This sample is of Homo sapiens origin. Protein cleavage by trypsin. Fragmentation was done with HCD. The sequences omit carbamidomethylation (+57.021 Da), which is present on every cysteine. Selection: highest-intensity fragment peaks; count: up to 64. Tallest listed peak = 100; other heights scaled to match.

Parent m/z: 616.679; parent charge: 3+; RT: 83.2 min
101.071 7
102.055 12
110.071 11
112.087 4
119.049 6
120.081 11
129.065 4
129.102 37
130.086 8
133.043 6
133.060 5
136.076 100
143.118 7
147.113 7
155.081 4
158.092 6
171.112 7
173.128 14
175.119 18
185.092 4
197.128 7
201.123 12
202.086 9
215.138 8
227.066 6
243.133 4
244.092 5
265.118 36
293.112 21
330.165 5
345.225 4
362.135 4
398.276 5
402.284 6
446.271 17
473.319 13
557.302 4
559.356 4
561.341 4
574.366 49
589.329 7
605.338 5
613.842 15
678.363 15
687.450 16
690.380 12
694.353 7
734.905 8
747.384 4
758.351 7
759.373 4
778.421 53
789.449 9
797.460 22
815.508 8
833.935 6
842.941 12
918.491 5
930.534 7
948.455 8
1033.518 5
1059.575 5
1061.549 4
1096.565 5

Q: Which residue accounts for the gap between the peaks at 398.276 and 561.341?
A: The gap amounts to 163.065; the matching residue is tyrosine (Y) at residue mass 163.063.

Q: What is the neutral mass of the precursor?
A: 1847.015 Da; that is (m/z − 1.00728) times 3.

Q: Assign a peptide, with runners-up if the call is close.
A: KLGVYEVEDQITAVRK
How sure: very strong
Alternatives: none close

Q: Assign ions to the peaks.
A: 101.07 imm(Q) | 102.06 imm(E) | 112.09 imm(R-NH3) | 129.10 y1-H2O | 130.09 y1-NH3 | 136.08 imm(Y) | 147.11 y1 | 398.28 b4 | 402.28 y3 | 473.32 y4 | 561.34 b5 | 574.37 y5 | 687.45 y6 | 690.38 b6 | 789.45 b7 | 815.51 y7 | 842.94 b15-NH3++ | 918.49 b8 | 930.53 y8 | 1033.52 b9 | 1059.58 y9

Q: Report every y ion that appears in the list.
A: y1, y3, y4, y5, y6, y7, y8 and y9.

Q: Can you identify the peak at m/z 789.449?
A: Assignment for m/z 789.449: b7, i.e. the first 7 residues (KLGVYEV), charge 1+.

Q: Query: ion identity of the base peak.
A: You are looking at imm(Y) at m/z 136.076, which corresponds to the immonium ion of tyrosine.